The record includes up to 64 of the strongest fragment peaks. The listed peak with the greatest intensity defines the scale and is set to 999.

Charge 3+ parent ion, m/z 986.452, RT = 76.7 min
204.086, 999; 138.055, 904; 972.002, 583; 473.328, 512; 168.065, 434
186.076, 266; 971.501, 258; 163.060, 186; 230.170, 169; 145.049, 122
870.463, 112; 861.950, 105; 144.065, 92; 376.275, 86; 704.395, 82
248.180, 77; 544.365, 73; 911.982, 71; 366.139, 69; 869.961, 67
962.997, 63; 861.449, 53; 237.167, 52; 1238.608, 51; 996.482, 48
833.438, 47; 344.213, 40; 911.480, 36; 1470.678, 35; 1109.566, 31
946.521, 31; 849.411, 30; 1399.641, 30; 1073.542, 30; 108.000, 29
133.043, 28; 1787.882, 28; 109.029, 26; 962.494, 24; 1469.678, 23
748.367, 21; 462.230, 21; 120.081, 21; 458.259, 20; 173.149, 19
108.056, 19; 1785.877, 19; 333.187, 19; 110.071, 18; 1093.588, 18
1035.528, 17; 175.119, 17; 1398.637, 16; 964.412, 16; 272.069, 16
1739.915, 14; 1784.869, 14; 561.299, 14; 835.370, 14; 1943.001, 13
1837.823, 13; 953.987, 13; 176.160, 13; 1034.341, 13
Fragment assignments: no ion series assigned
Top candidate: no confident match

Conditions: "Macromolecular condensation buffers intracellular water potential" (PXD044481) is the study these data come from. Organism(s): Mus musculus. Sample conditions: material: primary lung fibroblasts; tmt channels: control, hypoosmotic, hyperosmotic, low temperature, high temperature (duplicates) mixed in one run. Enzyme: trypsin. Instrument: Q Exactive; fragmentation: HCD.